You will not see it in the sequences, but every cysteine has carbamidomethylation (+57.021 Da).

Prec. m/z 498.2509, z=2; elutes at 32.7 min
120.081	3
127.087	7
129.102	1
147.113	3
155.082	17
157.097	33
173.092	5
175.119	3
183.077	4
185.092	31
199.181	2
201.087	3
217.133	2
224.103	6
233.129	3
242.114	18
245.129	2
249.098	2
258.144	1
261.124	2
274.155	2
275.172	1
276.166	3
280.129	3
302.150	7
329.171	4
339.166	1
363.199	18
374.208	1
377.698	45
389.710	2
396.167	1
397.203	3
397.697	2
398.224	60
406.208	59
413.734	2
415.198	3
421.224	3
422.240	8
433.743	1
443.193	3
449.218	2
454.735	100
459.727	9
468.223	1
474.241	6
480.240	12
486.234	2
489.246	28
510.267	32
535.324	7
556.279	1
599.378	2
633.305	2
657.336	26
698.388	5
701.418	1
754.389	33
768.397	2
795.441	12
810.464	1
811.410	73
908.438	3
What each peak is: 454.735: y8(2+), 811.410: y7, 406.208: y7(2+), 377.698: y6(2+), 754.389: y6, 157.097: a2, 510.267: y4, 185.092: b2, 489.246: prec-H2O(2+), 657.336: y5, 242.114: b3, 363.199: y3, 155.082: PG internal, 127.087: PG-CO internal, 302.150: GPF internal, 224.103: b3-H2O, 329.171: y5(2+), 397.203: y7-H2O(2+), 120.081: imm. F, 175.119: y1, 276.166: y2, 397.697: y7-NH3(2+), 449.218: GPFF internal, 633.305: b6, 486.234: b5, 217.133: PF-CO internal, 245.129: PF internal, 339.166: b4, 468.223: b5-H2O
Interpretation: SPGPFFSTR - 0.99
Formula: C46H66N12O13
Precursor error: +0.0 ppm
Share of listed intensity explained: 76%
Bond coverage: 8 of 8
Neutral mass: 994.487 Da
Order taken from the database: none

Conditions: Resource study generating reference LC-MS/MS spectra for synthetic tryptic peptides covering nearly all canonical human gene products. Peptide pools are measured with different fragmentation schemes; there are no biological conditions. The sample: run type: standard. The peptide ions were fragmented by HCD. The peptides are synthetic standards.